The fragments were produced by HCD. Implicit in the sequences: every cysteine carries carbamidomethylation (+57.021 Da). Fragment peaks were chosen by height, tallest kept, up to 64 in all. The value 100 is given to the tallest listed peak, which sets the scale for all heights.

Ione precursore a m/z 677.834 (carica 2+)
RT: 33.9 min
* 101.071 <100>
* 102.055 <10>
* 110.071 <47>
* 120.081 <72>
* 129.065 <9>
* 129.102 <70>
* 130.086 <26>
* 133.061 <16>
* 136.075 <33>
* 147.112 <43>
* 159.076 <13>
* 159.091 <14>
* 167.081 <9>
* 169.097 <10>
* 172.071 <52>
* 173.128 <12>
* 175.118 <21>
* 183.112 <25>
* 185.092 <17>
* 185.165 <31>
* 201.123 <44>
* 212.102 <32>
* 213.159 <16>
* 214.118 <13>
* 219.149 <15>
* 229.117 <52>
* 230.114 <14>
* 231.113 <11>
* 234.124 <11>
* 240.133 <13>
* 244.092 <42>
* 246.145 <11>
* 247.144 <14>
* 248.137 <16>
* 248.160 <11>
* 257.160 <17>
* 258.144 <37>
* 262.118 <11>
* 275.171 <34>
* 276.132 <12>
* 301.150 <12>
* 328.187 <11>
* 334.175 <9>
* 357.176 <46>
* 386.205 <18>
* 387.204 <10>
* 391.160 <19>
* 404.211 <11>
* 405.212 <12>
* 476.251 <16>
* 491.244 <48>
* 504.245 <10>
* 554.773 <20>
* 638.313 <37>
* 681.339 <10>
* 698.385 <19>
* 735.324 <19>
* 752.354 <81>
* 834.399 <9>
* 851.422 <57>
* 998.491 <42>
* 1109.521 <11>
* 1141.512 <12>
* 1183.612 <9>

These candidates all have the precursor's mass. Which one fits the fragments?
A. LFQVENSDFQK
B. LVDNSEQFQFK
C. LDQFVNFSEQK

Answer: C

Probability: 0.99
Fragment assignments: [(101.071, "immonium Q"), (102.055, "immonium E"), (120.081, "immonium F"), (129.102, "y(1)-H2O"), (130.086, "y(1)-NH3"), (147.112, "y(1)"), (201.123, "a(2)"), (214.118, "int(VN)"), (219.149, "int(FV-CO)"), (229.117, "b(2)"), (234.124, "int(NF-CO)"), (244.092, "int(DQ)"), (247.144, "int(FV)"), (248.137, "int(QF-CO)"), (257.160, "y(2)-H2O"), (258.144, "y(2)-NH3"), (262.118, "int(NF)"), (275.171, "y(2)"), (276.132, "int(QF)"), (357.176, "b(3)"), (386.205, "y(3)-H2O"), (391.160, "int(DQF)"), (404.211, "y(3)"), (476.251, "a(4)"), (491.244, "y(4)"), (504.245, "b(4)"), (554.773, "y(9)-H2O 2+"), (638.313, "y(5)"), (735.324, "y(6)-NH3"), (752.354, "y(6)"), (834.399, "y(7)-NH3"), (851.422, "y(7)"), (998.491, "y(8)"), (1109.521, "y(9)-NH3")]